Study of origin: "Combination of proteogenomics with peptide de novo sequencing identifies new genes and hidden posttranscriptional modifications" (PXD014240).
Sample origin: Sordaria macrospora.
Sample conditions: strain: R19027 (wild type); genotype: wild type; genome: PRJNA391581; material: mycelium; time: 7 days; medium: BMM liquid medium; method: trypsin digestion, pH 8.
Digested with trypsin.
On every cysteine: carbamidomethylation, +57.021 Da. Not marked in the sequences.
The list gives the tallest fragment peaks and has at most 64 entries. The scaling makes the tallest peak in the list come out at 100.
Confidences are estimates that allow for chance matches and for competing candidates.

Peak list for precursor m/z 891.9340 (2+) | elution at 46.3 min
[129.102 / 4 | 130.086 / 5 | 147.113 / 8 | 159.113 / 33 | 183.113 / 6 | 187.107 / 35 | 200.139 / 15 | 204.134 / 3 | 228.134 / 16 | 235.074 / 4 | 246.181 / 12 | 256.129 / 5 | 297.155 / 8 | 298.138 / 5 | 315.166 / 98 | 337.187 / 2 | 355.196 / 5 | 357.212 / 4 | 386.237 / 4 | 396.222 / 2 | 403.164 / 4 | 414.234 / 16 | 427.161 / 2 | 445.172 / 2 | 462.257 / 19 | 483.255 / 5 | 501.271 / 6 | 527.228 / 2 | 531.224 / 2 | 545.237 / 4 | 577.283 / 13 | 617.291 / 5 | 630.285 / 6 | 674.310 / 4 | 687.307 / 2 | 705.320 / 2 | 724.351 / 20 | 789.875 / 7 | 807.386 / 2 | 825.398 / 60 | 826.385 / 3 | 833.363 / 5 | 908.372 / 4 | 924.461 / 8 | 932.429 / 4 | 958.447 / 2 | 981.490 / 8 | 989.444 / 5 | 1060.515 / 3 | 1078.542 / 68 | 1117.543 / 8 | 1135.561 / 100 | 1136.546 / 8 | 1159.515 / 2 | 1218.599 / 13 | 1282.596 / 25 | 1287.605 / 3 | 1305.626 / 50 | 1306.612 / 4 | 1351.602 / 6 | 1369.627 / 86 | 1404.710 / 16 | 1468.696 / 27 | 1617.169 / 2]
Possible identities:
  SVQVSM(ox)GPGVTFDSEVK: 0.99
Mass error: +1.6 ppm | Share of listed intensity explained: 89% | Source protein: NmrA-like domain-containing protein (SMACR_07756, A0A8S8ZQV8) | Residues: 99-115 | Species: Sordaria macrospora | Precursor neutral mass: 1781.853 Da
Fragment assignments: y1 +K 147.113, y2 +V 246.181, y4 +SE 462.257, y5 +D 577.283, y6 +F 724.351, y7 +T 825.398, y8 +V 924.461, y9 +G 981.490, y10 +P 1078.542, y11 +G 1135.561, y12 +M(ox) 1282.596, y13 +S 1369.627, y14 +V 1468.696, b2 +SV 187.107, b3 +Q 315.166, b4 +V 414.234, b5 +S 501.271, b7 +M(ox)G 705.320, y1-18 129.102, y1-17 130.086, y3-18 357.212, y7-18 807.386, y11-18 1117.543, y12-64 1218.599, y13-64 1305.626, y15-18^2+ 789.875, b3-18 297.155, b3-17 298.138, b4-18 396.222, b5-18 483.255, b6-18 630.285, b7-18 687.307, a2 159.113, a4 386.237, int(VQ-28) 200.139, int(VQ) 228.134, int(SM(ox)) 235.074, int(PGVT) 355.196, int(PGVTFD) 617.291